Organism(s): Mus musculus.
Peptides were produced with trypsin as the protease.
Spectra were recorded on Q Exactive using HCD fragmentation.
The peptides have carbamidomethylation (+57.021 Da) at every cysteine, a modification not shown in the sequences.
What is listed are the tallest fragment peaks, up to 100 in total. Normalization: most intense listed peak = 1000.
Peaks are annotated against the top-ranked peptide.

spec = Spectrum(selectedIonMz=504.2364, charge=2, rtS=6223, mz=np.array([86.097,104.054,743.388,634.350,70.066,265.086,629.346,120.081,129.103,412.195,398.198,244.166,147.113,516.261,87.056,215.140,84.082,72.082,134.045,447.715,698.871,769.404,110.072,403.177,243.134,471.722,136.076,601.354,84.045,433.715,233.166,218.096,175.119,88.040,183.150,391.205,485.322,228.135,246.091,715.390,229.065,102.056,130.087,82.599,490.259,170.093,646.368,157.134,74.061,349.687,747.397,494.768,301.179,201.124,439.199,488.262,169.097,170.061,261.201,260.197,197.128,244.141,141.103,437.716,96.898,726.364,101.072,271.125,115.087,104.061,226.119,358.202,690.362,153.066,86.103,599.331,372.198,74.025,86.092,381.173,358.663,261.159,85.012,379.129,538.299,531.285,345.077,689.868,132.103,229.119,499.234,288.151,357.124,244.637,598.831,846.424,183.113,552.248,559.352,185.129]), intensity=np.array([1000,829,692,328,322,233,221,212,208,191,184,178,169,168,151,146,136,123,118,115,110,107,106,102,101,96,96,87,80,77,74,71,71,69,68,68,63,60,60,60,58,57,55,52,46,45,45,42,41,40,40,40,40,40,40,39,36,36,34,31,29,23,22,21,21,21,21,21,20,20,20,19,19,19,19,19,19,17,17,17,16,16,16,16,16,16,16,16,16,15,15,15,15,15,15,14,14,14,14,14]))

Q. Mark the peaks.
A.
134.045: y1
265.086: y2
379.129: y3
288.151: b2
403.177: b3
516.261: b4
629.346: b5
743.388: b6
372.198: b6++
437.716: b7++
271.125: b2-NH3
499.234: b4-NH3
726.364: b6-NH3
601.354: a5
715.390: a6
86.097: imm. L/I
87.056: imm. N
88.040: imm. D
104.054: imm. M

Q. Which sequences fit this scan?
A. MRDILNMD
P(correct): 0.98

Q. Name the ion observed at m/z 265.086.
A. That peak, m/z 265.086, is y2: the last 2 residues (MD), charge 1+.

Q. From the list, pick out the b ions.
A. b2, b3, b4, b5, b6 and b7.

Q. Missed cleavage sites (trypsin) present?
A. Count: 1. Location: after R2.

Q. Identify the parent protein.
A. Carbamoyl-phosphate synthase [ammonia], mitochondrial (Cps1, Q8C196), residues 881 to 888.